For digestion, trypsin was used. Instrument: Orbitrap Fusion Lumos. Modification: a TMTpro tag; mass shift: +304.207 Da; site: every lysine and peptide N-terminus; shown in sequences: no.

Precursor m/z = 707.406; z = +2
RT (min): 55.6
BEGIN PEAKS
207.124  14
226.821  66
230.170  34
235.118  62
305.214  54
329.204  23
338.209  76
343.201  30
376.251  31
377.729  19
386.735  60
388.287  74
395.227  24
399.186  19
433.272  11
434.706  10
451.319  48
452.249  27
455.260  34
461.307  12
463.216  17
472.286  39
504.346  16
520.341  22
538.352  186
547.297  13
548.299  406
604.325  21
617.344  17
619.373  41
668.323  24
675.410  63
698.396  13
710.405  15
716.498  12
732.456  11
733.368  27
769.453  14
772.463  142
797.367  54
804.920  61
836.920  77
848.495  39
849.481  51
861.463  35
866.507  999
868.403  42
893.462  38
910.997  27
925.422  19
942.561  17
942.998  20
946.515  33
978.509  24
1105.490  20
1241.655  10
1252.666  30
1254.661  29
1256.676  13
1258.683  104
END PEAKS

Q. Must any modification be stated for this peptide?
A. Negative.

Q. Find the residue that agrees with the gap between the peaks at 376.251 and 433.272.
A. Taking the difference yields 57.021, in agreement with glycine (G), residue mass 57.021.

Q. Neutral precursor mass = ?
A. Neutral mass = 2 × (m/z − 1.00728) = 1412.797 Da.

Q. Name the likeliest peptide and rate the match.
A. AGDPPSIPLSR (very likely, 90%)

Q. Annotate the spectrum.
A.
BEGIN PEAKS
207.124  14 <?>
226.821  66 <?>
230.170  34 <?>
235.118  62 <?>
305.214  54 <tag ion>
329.204  23 <?>
338.209  76 <?>
343.201  30 <?>
376.251  31 <b1>
377.729  19 <?>
386.735  60 <?>
388.287  74 <?>
395.227  24 <int. PPSI>
399.186  19 <?>
433.272  11 <b2>
434.706  10 <?>
451.319  48 <?>
452.249  27 <?>
455.260  34 <y4-NH3>
461.307  12 <?>
463.216  17 <?>
472.286  39 <y4>
504.346  16 <?>
520.341  22 <?>
538.352  186 <?>
547.297  13 <?>
548.299  406 <b3>
604.325  21 <?>
617.344  17 <?>
619.373  41 <?>
668.323  24 <?>
675.410  63 <?>
698.396  13 <prec-H2O++>
710.405  15 <?>
716.498  12 <?>
732.456  11 <?>
733.368  27 <?>
769.453  14 <y7>
772.463  142 <?>
797.367  54 <?>
804.920  61 <?>
836.920  77 <?>
848.495  39 <y8-H2O>
849.481  51 <y8-NH3>
861.463  35 <?>
866.507  999 <y8>
868.403  42 <?>
893.462  38 <?>
910.997  27 <?>
925.422  19 <?>
942.561  17 <?>
942.998  20 <?>
946.515  33 <?>
978.509  24 <?>
1105.490  20 <?>
1241.655  10 <?>
1252.666  30 <?>
1254.661  29 <?>
1256.676  13 <?>
1258.683  104 <?>
END PEAKS
Probable co-eluting peptide: M(ox)TDEAGEDAKLVAVPHSK, 4+, precursor 707.39. Ions: 451.319 (y1) | 538.352 (y2) | 668.323 (b3) | 675.410 (y3) | 772.463 (y4) | 797.367 (b4) | 868.403 (b5) | 925.422 (b6) | 942.561 (y6)